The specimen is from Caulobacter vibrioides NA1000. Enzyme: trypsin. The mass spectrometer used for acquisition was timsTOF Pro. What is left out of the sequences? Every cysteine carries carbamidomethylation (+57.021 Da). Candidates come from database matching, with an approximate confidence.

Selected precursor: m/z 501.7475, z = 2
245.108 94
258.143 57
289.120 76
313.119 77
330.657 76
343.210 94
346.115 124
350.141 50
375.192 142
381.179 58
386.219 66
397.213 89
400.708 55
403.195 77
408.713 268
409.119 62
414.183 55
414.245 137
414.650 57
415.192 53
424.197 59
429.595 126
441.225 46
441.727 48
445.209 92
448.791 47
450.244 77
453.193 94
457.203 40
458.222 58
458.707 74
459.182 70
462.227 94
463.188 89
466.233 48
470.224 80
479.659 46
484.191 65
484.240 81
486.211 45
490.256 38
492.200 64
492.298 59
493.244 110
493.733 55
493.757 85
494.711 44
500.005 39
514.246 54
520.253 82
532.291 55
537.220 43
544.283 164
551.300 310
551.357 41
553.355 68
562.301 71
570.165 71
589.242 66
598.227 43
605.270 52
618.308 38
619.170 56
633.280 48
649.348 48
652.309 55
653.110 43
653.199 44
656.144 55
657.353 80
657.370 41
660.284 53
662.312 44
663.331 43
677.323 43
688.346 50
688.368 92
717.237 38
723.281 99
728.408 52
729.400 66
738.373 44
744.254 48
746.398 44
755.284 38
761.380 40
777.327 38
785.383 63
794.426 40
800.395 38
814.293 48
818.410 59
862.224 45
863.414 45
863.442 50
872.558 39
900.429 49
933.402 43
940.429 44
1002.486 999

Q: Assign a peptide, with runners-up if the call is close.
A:
- ADAGHHAPAR | 0.99

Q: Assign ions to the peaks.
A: 343.210 (y3) | 414.245 (y4) | 551.300 (y5) | 688.368 (y6) | 408.713 (y8 2+) | 466.233 (y9 2+) | 589.242 (b6) | 660.284 (b7) | 397.213 (y4-NH3) | 1002.486 (p)